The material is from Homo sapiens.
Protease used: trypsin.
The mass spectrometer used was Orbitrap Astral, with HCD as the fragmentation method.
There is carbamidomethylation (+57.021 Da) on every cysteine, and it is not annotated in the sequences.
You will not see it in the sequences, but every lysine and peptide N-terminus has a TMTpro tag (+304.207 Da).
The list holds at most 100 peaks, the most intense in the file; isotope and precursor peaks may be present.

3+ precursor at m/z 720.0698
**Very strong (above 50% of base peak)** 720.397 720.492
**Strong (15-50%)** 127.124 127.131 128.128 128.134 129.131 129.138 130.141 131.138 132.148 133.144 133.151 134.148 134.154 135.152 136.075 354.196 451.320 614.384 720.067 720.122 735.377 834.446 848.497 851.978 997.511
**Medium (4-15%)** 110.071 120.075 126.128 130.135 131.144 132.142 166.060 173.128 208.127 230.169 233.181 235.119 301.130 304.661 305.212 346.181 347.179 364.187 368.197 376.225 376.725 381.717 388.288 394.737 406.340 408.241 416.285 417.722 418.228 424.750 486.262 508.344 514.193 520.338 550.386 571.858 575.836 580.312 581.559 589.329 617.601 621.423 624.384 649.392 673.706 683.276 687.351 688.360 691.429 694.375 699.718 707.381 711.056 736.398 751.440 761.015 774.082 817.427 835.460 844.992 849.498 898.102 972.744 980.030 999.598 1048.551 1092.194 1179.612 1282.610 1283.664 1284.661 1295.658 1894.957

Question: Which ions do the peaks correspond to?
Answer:
451.320 y1 +K
614.384 y2 +Y
751.440 y3 +H
376.225 y3^2
848.497 y4 +P
424.750 y4^2
735.377 b4
834.446 b5 +V
997.511 b6 +Y
817.427 b5-NH3
1179.612 b8-H2O
707.381 a4
720.067 precursor^3
364.187 int YIS
110.071 Imm-H
136.075 Imm-Y
305.212 intact tag
126.128 reporter ion
127.124 reporter ion
127.131 reporter ion
128.128 reporter ion
128.134 reporter ion
129.131 reporter ion
129.138 reporter ion
130.135 reporter ion
130.141 reporter ion
131.138 reporter ion
131.144 reporter ion
132.142 reporter ion
132.148 reporter ion
133.144 reporter ion
133.151 reporter ion
134.148 reporter ion
134.154 reporter ion
135.152 reporter ion
376.725 y3^2+i
849.498 y4+i

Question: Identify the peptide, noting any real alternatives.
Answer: CGNVVYISIPHYK
P(correct): 99%